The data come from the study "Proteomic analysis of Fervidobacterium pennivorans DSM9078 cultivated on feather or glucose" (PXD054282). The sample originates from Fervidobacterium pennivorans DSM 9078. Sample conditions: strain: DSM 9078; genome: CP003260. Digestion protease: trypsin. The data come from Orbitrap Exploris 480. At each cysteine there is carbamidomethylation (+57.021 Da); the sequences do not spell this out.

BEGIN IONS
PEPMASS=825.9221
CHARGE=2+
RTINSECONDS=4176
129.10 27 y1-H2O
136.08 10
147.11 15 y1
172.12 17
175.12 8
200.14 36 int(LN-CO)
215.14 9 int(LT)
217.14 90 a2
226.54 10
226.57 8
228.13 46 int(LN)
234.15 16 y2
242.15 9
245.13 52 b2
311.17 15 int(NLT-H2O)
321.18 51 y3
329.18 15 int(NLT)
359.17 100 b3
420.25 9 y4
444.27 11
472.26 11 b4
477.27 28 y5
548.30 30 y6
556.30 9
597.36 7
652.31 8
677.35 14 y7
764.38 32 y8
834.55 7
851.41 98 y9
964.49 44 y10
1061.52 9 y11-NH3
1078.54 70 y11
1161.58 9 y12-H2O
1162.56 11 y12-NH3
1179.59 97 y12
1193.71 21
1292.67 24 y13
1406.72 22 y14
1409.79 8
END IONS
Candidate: MLNLTNLSSEAGVSSK
Match confidence: very high
Other contenders: none
Modifications: none
Molecular formula: C68H119N19O26S
Calculated mass: 1649.8294 Da
Explained intensity: 88%
Source protein: ATPase (AAA+ superfamily) (Ferpe_0732, H9UBF9)
Protein positions: 237-252
Residues the ladder does not order: M1-L2